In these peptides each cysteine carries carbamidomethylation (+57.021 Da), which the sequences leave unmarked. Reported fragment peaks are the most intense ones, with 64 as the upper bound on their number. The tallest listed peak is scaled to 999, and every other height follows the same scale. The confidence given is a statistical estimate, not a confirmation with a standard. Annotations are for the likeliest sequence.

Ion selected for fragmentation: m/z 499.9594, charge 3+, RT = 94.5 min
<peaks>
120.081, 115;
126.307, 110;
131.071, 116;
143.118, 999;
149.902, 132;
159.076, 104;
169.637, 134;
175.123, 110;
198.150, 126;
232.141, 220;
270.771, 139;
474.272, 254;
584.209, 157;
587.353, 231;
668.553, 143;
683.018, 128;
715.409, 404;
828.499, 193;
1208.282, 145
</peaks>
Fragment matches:
y2: 232.141
y4: 474.272
y5: 587.353
y6: 715.409
y7: 828.499
a2: 143.118
TG internal: 159.076
Sequences that fit:
1. GITGEVLLQLLEGR, probability 0.90
PTMs: none
Precursor mass error: +0.1 ppm
Matched intensity: 61%
Residues whose order the peaks leave open: G1-L7, L11-E12, G13-R14

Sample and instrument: Digestion enzyme: trypsin. The instrument in this experiment was Q Exactive.